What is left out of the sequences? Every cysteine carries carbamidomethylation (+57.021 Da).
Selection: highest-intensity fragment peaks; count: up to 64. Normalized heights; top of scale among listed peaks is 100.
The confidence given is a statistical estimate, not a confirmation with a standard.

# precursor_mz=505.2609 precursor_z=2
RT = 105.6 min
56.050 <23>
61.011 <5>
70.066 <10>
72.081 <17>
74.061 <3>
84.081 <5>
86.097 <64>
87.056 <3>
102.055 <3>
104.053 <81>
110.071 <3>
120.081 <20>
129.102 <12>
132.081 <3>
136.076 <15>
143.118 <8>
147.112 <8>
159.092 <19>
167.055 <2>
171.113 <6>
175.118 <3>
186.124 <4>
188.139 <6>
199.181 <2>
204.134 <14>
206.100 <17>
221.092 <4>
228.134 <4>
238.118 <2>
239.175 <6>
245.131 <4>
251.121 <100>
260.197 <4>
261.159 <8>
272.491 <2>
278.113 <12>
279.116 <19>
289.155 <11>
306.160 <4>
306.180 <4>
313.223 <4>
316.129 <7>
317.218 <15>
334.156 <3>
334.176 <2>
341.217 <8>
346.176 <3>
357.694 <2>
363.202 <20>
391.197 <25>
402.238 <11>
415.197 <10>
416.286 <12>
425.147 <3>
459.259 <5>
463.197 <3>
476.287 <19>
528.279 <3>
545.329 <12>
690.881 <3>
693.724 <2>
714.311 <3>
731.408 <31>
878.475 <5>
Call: MFWEVLGK [high, 99%]
Elemental formula: C49H72N10O11S | Calculated monoisotopic mass: 1008.5103 Da | Precursor error: -3.0 ppm | Cleavages seen: 7 of 7 | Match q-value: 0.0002 | Protein match: Catalase (CNAG_05256, J9VJW0) | Protein positions: 439-446 | Taxon: Cryptococcus neoformans | Neutral mass: 1008.507 Da | Order not shown by the fragments: none
Fragment ions: 147.112: y(1); 204.134: y(2); 317.218: y(3); 416.286: y(4); 545.329: y(5); 731.408: y(6); 878.475: y(7); 279.116: b(2); 129.102: y(1)-H2O; 186.124: y(2)-H2O; 357.694: y(6)-NH3²⁺; 251.121: a(2); 143.118: int LG-CO; 171.113: int LG; 306.160: int FW-CO; 316.129: int WE; 334.156: int FW; 415.197: int WEV; 463.197: int FWE; 528.279: int WEVL; 72.081: immonium V; 84.081: immonium K-NH3; 86.097: immonium L/I; 102.055: immonium E; 104.053: immonium M; 120.081: immonium F; 159.092: immonium W

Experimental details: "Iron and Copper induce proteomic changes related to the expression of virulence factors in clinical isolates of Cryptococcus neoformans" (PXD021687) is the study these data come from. Derived from Cryptococcus neoformans VNI. Conditions of this sample: strain: clinical isolate 2807 (VNI); material: cytoplasmic protein extract of yeast cells; medium: minimal medium. For digestion, trypsin was used. Acquired on Q Exactive HF.